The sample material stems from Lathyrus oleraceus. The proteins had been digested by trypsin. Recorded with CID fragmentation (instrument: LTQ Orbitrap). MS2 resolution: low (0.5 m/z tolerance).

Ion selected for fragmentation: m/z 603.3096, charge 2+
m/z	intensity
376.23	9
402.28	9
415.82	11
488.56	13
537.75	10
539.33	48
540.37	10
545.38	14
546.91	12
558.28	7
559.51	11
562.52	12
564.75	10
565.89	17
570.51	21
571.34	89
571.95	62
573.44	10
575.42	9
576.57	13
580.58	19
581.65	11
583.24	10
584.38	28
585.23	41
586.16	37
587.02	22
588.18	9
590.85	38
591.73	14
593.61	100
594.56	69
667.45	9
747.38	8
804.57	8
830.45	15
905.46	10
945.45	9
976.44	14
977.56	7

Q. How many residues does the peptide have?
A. Its length is 9 residues.

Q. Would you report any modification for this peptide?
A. Yes, modified as follows: oxidation on M2.

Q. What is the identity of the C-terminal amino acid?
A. Arginine (R)

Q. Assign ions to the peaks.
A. 539.33: y(4) | 830.45: y(6) | 546.91: y(8)²⁺ | 415.82: y(6)²⁺ | 540.37: y(4)+i | 402.28: y(3) | 376.23: b(3) | 667.45: y(5) or b(5) | 945.45: y(7) | 804.57: b(6)

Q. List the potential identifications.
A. {"IM[Oxidation]DYKHNIR": 0.99}

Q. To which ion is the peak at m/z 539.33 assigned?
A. m/z 539.33 is labelled y(4), which refers to the last 4 residues (HNIR), charge 1+.